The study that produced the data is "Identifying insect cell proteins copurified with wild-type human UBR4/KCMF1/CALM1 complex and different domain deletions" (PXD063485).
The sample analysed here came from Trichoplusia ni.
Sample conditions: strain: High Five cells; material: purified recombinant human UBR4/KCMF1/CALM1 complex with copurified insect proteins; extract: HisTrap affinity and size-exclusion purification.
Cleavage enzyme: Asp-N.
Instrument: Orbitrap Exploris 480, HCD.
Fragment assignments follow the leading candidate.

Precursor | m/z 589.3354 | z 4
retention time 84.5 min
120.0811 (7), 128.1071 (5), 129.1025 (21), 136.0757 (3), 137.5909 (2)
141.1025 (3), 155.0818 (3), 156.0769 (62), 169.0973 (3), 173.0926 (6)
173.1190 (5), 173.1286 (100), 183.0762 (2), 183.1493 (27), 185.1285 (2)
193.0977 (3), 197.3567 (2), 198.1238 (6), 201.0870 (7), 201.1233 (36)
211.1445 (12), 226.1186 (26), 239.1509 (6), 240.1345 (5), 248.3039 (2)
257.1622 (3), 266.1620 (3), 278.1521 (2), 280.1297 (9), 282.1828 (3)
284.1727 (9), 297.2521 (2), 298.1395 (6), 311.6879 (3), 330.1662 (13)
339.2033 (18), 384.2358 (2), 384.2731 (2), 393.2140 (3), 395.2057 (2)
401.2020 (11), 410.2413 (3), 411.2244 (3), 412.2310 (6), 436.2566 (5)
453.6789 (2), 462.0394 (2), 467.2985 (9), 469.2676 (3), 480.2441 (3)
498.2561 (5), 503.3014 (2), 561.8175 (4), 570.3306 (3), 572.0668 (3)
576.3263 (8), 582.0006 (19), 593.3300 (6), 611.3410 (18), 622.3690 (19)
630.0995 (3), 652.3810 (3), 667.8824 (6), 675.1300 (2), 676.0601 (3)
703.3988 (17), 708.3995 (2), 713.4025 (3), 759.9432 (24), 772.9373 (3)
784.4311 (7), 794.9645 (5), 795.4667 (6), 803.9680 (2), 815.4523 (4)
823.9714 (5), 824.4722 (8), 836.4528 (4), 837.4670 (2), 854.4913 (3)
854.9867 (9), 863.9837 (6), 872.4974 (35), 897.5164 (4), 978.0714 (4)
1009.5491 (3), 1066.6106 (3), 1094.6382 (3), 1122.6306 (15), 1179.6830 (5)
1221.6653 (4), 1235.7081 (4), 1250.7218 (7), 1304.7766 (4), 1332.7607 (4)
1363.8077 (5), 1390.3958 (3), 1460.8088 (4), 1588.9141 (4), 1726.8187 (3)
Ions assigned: 156.0769 [y_1+ +H]; 284.1727 [y_2+ +K]; 412.2310 [y_3+ +Q]; 622.3690 [y_5+ +PI]; 311.6879 [y_5++]; 503.3014 [y_8++ +RNI]; 1221.6653 [y_10+ +TD]; 667.8824 [y_11++ +I]; 703.3988 [y_12++ +A]; 469.2676 [y_12+++]; 759.9432 [y_13++ +L]; 823.9714 [y_14++ +Q]; 872.4974 [y_15++ +P]; 582.0006 [y_15+++]; 201.1233 [b_2+ +TV]; 330.1662 [b_3+ +E]; 401.2020 [b_4+ +A]; 498.2561 [b_5+ +P]; 611.3410 [b_6+ +L]; 708.3995 [b_7+ +P]; 836.4528 [b_8+ +Q]; 266.1620 [y_2-H2O+]; 395.2057 [y_3-NH3+]; 815.4523 [y_14-NH3++]; 863.9837 [y_15-NH3++]; 480.2441 [b_5-H2O+]; 593.3300 [b_6-H2O+]; 173.1286 [a_2+]; 141.1025 [AP-CO internal]; 169.0973 [AP internal]; 173.0926 [EA-CO internal]; 183.0762 [EA-H2O internal]; 183.1493 [PL-CO internal]; 185.1285 [LA internal]; 198.1238 [PQ-CO internal]; 201.0870 [EA internal]; 211.1445 [PL internal]; 226.1186 [PQ internal]; 257.1622 [QK internal]; 280.1297 [EAP-H2O internal]; 282.1828 [APL internal]; 298.1395 [EAP internal]; 339.2033 [LPQ internal]; 384.2358 [RNI internal]; 410.2413 [PQLA internal]; 411.2244 [EAPL internal]; 436.2566 [PLPQ internal]; 467.2985 [PIQK internal]; 824.4722 [y_14++ M+1]
Proposed sequence: TVEAPLPQLAITDRNIPIQKH [firm, 99%]
Mods: none
Precursor mass error: +0.3 ppm
Backbone bonds with an ion: 15 of 20
Measured neutral mass: 2353.312 Da